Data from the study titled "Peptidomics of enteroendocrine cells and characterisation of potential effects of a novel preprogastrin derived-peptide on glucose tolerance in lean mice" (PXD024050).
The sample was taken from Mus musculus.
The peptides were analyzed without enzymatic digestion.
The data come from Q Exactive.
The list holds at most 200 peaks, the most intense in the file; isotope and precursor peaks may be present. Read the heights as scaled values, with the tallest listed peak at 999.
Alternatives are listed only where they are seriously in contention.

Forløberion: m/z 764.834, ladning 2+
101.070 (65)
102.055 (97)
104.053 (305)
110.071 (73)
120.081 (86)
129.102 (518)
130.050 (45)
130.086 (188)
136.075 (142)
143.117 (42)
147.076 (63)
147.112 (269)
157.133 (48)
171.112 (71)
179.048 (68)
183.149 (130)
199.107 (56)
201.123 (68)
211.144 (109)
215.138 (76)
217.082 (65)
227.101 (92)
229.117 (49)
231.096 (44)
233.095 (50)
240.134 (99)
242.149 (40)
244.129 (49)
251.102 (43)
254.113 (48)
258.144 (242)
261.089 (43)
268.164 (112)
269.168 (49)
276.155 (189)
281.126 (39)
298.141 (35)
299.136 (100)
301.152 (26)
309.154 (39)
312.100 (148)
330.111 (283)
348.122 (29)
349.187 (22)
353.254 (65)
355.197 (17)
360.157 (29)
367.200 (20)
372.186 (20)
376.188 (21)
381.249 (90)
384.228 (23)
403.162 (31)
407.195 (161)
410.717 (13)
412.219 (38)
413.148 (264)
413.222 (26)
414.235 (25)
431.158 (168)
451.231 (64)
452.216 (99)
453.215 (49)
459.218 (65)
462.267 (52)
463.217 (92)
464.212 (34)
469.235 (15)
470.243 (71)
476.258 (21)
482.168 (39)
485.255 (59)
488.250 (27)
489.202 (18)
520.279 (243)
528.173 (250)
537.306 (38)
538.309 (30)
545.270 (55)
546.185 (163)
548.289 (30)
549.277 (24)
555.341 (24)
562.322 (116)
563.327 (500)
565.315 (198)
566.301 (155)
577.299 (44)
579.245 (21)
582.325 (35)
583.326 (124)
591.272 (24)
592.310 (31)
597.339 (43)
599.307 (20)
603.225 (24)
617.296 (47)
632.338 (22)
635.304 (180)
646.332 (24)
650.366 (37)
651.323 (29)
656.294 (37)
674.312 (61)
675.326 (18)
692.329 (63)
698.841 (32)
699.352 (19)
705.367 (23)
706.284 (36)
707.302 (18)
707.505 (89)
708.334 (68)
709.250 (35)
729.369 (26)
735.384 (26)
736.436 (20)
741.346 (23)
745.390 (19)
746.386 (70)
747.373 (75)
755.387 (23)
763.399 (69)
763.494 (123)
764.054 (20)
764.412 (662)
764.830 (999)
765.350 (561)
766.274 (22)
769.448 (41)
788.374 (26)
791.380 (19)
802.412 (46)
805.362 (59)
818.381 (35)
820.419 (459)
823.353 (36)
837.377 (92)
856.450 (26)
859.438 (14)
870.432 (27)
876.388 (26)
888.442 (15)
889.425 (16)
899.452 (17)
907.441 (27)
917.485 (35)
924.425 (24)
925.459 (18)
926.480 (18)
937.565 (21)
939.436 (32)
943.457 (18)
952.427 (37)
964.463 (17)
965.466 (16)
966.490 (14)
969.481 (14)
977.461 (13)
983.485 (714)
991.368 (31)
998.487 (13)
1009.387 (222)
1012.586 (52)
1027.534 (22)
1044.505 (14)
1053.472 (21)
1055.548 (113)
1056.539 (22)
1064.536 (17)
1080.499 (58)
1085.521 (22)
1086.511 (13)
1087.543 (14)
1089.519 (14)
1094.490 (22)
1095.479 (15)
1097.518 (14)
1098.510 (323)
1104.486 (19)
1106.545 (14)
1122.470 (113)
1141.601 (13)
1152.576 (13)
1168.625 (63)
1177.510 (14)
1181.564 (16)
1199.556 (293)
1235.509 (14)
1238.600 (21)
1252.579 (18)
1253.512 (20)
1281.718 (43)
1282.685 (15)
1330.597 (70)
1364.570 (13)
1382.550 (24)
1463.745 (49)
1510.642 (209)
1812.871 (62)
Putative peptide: [Gln->pyro-Glu]-QSMTDYGKDLMEK 99%
Mods: cyclisation to pyroglutamate on the N-terminus
Molecular formula: C64H101N15O24S2
Monoisotopic mass: 1527.6585 Da
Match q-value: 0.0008
Protein: Apolipoprotein A-II (Apoa2, P09813)
Residues: 39-51
Organism: Mus musculus
Measured neutral mass: 1527.653 Da
Residues whose order the peaks leave open: Q1-S2, G7-K8
Annotation:
  101.070 Imm-Q
  102.055 Imm-E
  104.053 Imm-M
  129.102 y1-H2O
  130.086 y1-NH3
  136.075 Imm-Y
  147.112 y1
  201.123 internal-DL-CO
  217.082 internal-TD
  229.117 internal-DL
  233.095 internal-MT
  244.129 internal-KD
  258.144 y2-H2O
  261.089 internal-ME
  276.155 y2
  301.152 internal-GKD
  312.100 b3-H2O
  330.111 b3
  348.122 internal-MTD
  349.187 internal-YGK
  360.157 internal-DLM
  403.162 a4
  407.195 y3
  410.717 y7 2+
  413.148 b4-H2O
  414.235 internal-GKDL
  431.158 b4
  464.212 internal-DYGK
  488.250 internal-KDLM
  489.202 internal-DLME
  520.279 y4
  528.173 b5-H2O
  546.185 b5
  591.272 y10-H2O 2+
  617.296 y5-H2O
  635.304 y5
  709.250 b6
  745.390 y6-H2O
  764.830 precursor 2+
  802.412 y7-H2O
  820.419 y7
  983.485 y8
  1009.387 b9
  1080.499 y9-H2O
  1098.510 y9
  1122.470 b10
  1199.556 y10
  1235.509 b11-H2O
  1253.512 b11
  1330.597 y11
  1382.550 b12